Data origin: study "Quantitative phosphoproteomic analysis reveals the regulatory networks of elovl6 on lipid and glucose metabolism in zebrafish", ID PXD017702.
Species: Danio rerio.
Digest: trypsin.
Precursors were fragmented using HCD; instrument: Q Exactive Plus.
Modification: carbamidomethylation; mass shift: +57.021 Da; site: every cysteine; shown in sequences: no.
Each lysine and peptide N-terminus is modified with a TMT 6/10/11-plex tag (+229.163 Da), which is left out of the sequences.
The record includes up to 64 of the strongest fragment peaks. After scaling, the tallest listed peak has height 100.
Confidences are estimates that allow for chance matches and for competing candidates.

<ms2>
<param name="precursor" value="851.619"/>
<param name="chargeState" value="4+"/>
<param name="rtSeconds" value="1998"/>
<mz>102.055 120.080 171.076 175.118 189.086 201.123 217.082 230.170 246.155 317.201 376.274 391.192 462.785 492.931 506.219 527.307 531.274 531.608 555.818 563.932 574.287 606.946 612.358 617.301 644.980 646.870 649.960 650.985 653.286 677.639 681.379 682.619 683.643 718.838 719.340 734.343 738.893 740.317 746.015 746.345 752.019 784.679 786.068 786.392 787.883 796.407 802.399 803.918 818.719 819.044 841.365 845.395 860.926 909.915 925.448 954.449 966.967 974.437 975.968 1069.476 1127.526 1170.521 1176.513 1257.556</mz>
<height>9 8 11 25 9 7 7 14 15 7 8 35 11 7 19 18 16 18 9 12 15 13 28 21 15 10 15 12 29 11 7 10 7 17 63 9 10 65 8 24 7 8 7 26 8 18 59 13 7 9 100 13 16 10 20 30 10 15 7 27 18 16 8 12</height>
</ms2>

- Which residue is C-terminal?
  R, arginine.

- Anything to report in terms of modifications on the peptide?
  Yes, phosphorylation on S8 and phosphorylation on S9.

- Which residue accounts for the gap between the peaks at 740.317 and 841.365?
  Between the peaks lies a gap of 101.048, matching threonine (T), for which the residue mass is 101.048.

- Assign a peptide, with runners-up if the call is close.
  {"AEHKEGLS(+79.97)S(+79.97)DDEETSTDITSFDSER": "99%"}

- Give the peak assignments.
  102.055 imm(E), 120.080 imm(F), 171.076 TS-18 internal, 175.118 y1, 189.086 TS internal, 217.082 TD internal, 230.170 tag ion, 391.192 y3, 462.785 b4^2, 506.219 y4, 527.307 b5^2, 555.818 b6^2, 612.358 b7^2, 646.870 b8-98^2, 653.286 y5, 682.619 b13^3, 740.317 y6, 787.883 b10-98^2, 841.365 y7, 845.395 b11-98^2, 909.915 b12-98^2, 954.449 y8, 974.437 b13-98^2, 1069.476 y9, 1170.521 y10, 1176.513 b17-98^2, 1257.556 y11

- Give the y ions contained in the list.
  y1, y3, y4, y5, y6, y7, y8, y9, y10 and y11.

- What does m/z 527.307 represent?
  The peak at m/z 527.307 is the ion b5^2, which here means the first 5 residues (AEHKE), charge 2+.